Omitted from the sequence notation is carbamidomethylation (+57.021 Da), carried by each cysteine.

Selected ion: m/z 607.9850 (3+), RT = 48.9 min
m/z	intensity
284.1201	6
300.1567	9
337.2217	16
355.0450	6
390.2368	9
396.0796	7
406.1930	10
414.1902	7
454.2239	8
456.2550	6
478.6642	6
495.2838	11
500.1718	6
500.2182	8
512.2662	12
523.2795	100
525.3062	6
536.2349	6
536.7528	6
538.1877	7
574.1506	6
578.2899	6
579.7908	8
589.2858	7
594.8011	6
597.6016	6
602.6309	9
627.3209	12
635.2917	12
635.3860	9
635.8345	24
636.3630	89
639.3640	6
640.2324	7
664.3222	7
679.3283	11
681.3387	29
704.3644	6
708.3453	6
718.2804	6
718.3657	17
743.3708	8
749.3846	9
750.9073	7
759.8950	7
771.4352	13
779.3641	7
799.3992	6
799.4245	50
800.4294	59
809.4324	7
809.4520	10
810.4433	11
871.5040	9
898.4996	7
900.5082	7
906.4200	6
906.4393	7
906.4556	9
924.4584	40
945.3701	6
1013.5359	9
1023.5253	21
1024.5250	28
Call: QLLGE(-h2o)LYVDKEYLEK, probability 50%; another sequence or form, probability 50%
Measured neutral mass: 1820.933 Da
Fragment ions: y5 (681.3387) | y6 +K (809.4324) | y7 +D (924.4584) | y8 +V (1023.5253) | y8^2 (512.2662) | b5 (523.2795) | b6 +L (636.3630) | b7 +Y (799.4245) | b8 +V (898.4996) | b9 +D (1013.5359) | b11^2 +KE (635.8345) | y5-NH3 (664.3222) | y7-H2O (906.4556) | y7-NH3^2 (454.2239) | b3-H2O (337.2217) | b11-NH3^2 (627.3209) | b12-H2O^2 (708.3453) | a5 (495.2838) | a7 (771.4352) | internal-EYL (406.1930)

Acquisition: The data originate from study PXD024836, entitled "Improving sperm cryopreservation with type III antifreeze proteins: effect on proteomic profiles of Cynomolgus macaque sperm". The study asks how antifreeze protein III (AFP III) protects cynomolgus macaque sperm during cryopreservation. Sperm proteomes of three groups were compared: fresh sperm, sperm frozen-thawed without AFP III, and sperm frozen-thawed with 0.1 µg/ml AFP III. The sample: organism: Macaca fascicularis; material: sperm. Digestion enzyme: trypsin. For these measurements the instrument was timsTOF Pro.